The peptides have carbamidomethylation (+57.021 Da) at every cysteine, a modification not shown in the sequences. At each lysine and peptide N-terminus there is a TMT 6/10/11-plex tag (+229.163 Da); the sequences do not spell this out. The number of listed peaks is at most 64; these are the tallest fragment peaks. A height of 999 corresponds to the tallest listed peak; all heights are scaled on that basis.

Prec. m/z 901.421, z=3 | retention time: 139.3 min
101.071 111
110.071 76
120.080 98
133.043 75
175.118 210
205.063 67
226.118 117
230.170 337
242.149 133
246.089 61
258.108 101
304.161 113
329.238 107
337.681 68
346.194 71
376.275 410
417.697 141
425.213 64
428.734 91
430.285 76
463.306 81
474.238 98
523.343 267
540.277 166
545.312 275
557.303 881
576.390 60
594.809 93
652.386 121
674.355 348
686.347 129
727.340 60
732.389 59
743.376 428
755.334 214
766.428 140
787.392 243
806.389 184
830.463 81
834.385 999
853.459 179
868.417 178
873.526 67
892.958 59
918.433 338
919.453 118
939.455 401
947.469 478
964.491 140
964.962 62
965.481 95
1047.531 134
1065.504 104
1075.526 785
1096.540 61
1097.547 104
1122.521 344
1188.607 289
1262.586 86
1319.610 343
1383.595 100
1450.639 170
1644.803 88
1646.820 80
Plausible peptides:
1) VTDECIQIMGGM(ox)GFMTEPGVER 90%
2) VTDECIQIM(ox)GGMGFMTEPGVER 5%
The doubt is over which residue is modified.
Modified residues: oxidation on M12 | Molecular formula: C110[13C]4H185N28[15N]O38S4 | Theoretical neutral mass: 2701.2423 Da | Intensity explained: 64% | From protein: Very long-chain specific acyl-CoA dehydrogenase, mitochondrial (ACADVL, A0ABI7XNW4) | Protein positions: 457-478 | Neutral mass: 2701.241 Da | Order not shown by the fragments: G10-M12, P18-V20
Annotation (best match):
101.071 imm(Q)
120.080 imm(F)
133.043 imm(C(cam))
175.118 y1+
205.063 int(GM(ox))
230.170 whole tag
242.149 int(IQ)
246.089 int(MGG)
304.161 y2+
329.238 b1+
430.285 b2+
540.277 y5-NH3+
545.312 b3+
557.303 y5+
674.355 b4+
686.347 y6+
787.392 y7+
806.389 a5+
834.385 b5+
918.433 y8+
947.469 b6+
1047.531 a7+
1065.504 y9+
1075.526 b7+
1122.521 y10+
1188.607 b8+
1262.586 y12-CH4SO+
1319.610 y13-CH4SO+
1383.595 y13+
1450.639 y14-CH4SO+

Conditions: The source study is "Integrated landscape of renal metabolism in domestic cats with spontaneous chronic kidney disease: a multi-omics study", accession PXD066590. Organism(s): Felis catus. Recorded for this sample: material: kidney cortex. The protease here was trypsin. The mass spectrometer was Orbitrap Fusion Lumos.